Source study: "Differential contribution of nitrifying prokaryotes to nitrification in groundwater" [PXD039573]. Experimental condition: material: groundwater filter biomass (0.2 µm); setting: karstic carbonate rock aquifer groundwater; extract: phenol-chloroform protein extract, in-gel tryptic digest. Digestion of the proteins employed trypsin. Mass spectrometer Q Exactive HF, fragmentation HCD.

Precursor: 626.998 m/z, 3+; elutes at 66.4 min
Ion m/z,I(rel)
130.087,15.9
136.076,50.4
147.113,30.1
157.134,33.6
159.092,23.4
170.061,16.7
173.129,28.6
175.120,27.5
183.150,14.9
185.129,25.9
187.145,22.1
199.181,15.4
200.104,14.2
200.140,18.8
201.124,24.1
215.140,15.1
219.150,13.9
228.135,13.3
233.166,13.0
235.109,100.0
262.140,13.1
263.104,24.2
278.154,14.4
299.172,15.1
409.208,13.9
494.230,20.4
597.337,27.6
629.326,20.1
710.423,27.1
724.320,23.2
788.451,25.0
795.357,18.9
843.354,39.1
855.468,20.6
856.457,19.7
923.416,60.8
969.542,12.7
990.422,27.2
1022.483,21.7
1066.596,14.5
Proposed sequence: LAGGVAQIFVGAATESEMK
Assignment confidence: confident
Modified residues: none | Chemical formula: C82H135N21O27S | Monoisotopic mass: 1877.9557 Da | Matched intensity: 37% | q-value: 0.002 | Neutral mass: 1877.972 Da | Order taken from the database: L1-A2, V5-Q7, G11-A12, T14-E15, S16-E17
Ion assignments:
mz,ion
147.113,y(1)
278.154,y(2)
494.230,y(4)
724.320,y(6)
795.357,y(7)
923.416,y(9)
1022.483,y(10)
185.129,b(2)
299.172,b(4)
597.337,b(7)
710.423,b(8)
130.087,y(1)-NH3
157.134,a(2)
200.104,int. GAA
228.135,int. GVA